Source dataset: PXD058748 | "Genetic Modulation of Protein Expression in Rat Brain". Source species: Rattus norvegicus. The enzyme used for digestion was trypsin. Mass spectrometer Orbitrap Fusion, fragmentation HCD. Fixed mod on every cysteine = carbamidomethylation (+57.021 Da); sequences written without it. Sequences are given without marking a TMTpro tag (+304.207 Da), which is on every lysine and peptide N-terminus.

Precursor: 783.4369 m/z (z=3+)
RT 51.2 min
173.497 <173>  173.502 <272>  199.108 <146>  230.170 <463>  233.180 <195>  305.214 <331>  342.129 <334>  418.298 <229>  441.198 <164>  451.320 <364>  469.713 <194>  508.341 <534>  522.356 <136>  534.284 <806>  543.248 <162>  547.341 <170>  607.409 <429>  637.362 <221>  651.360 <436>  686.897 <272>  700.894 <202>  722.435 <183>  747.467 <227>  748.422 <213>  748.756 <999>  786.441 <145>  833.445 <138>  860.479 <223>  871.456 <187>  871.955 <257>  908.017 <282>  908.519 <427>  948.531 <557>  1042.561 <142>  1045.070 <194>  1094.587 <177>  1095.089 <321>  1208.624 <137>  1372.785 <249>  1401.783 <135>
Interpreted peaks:
451.320  y1 +K
508.341  y2 +G
607.409  y3 +V
722.435  y4 +D
948.531  y6 +PE
908.017  y14^2
534.284  b2 +ND
651.360  b9^2
700.894  b10^2 +V
871.456  b13^2 +PED
786.441  b4-17
342.129  internal-PED
441.198  internal-VPED
305.214  cleaved tag
871.955  b13^2 iso1
908.519  y14^2 iso1
Peptide call: NDIRPLSNSVPEDVGK [strong]
Theoretical neutral mass: 2347.2993 Da; Precursor error: -4.4 ppm; Bond coverage: 7 of 15; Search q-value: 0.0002; Protein match: Small glutamine-rich tetratricopeptide repeat-containing protein beta (Sgtb, Q80W98); Position in protein: 69-84; Organism: Rattus norvegicus; Observed mass: 2347.289 Da